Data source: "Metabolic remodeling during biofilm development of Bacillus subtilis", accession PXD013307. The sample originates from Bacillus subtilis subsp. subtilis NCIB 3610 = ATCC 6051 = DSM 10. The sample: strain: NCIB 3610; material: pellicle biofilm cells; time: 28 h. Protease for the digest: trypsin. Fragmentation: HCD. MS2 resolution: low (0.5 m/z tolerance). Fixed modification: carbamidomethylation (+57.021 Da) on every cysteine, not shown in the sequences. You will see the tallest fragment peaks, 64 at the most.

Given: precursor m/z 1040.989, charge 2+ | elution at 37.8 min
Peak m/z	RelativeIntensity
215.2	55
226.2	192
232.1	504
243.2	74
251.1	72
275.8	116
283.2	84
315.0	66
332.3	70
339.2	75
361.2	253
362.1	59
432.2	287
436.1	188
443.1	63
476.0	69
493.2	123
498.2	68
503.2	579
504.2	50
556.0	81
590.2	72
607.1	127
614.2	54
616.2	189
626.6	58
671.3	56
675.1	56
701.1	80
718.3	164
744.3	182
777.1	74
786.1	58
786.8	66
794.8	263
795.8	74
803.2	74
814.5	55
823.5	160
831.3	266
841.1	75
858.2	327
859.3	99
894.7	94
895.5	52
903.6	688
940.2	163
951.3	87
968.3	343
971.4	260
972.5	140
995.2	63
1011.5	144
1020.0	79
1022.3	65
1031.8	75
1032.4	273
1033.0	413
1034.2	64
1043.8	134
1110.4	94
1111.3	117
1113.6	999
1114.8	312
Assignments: 1113.6 [y11]; 903.6 [y17(2+)]; 503.2 [y5]; 232.1 [y2]; 968.3 [b8]; 1114.8 [y11 iso1]; 432.2 [y4]; 831.3 [b7]; 971.4 [y9]; 361.2 [y3]; 616.2 [y6]; 436.1 [b3]; 744.3 [y7]; 718.3 [b6]; 823.5 [y16(2+)]; 972.5 [y9 iso1]; 493.2 [b4]; 1110.4 [b10]; 951.3 [b8-NH3]; 701.1 [b6-NH3]; 803.2 [a7]; 590.2 [b5]; 476.0 [b4-NH3]; 1022.3 [b9-NH3]; 362.1 [y3 iso1]; 504.2 [y5 iso1]
Candidate sequences:
1. CDCGPQLHAALNQIAAEGR: confident
PTMs: only the fixed ones | Calculated monoisotopic mass: 2079.9578 Da | From protein: Riboflavin biosynthesis protein RibBA (ribBA, P17620) | Position in protein: 267-285 | Protein's organism: Bacillus subtilis | Precursor neutral mass: 2079.963 Da